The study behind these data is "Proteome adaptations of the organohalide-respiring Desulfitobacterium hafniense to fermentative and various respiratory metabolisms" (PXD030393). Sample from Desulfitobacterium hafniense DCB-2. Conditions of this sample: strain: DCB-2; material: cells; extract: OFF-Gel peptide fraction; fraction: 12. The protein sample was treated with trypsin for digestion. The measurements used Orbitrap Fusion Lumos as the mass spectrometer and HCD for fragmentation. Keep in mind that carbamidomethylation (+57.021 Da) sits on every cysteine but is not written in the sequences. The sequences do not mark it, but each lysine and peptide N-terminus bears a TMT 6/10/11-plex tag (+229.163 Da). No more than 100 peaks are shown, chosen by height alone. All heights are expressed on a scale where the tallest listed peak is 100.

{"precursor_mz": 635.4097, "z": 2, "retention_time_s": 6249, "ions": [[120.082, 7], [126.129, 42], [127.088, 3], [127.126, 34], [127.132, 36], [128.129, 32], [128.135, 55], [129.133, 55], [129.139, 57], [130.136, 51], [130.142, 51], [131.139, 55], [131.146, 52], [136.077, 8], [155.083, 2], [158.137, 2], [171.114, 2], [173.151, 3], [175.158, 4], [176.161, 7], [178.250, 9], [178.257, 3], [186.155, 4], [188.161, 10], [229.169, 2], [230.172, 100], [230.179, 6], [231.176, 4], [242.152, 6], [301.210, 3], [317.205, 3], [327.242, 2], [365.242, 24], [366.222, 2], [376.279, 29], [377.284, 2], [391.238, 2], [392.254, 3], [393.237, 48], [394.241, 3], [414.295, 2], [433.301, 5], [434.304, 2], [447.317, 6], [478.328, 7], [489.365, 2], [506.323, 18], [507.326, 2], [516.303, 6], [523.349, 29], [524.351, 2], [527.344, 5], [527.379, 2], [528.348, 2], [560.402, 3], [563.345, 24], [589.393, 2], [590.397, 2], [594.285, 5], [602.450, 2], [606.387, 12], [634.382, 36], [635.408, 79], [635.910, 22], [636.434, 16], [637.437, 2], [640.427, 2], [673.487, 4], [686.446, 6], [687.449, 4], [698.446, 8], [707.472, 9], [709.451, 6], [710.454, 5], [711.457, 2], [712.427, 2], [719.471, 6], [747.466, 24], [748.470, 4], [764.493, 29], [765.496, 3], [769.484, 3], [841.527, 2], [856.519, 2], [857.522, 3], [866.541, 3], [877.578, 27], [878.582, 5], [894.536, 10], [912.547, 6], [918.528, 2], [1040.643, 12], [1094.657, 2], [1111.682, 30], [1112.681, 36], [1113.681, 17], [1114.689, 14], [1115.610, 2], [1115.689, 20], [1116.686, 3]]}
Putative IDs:
* YLGALFK (90%)
Modified residues: only the fixed ones
Molecular formula: C57[13C]8H102N10[15N]2O13
Monoisotopic mass: 1268.7898 Da
Mass error: +11.8 ppm
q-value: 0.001
Source protein: Stage 0 sporulation protein A homolog (Dhaf_3979, B8FSX6)
Location: 276-282
Organism: Desulfitobacterium hafniense
Neutral mass: 1268.805 Da
Peak labels: y1 +K = 376.279, y2 +F = 523.349, y4 +AL = 707.472, y5 +G = 764.493, y6 +L = 877.578, b1 +Y = 393.237, b2 +L = 506.323, b3 +G = 563.345, b5 +AL = 747.466, b6 +F = 894.536, a1 = 365.242, a2 = 478.328, a5 = 719.471, a6 = 866.541, p^2 = 635.408, internal LG = 171.114, internal LGA = 242.152, F immonium = 120.082, Y immonium = 136.077, cleaved tag = 230.172, tag reporter = 126.129, tag reporter = 127.126, tag reporter = 127.132, tag reporter = 128.129, tag reporter = 128.135, tag reporter = 129.133, tag reporter = 129.139, tag reporter = 130.136, tag reporter = 130.142, tag reporter = 131.139, tag reporter = 131.146, cleaved tag+i = 231.176, y1+i = 377.284, b1+i = 394.241, b2+i = 507.326, y2+i = 524.351, p^2+i = 635.910, b5+i = 748.470, y5+i = 765.496, y6+i = 878.582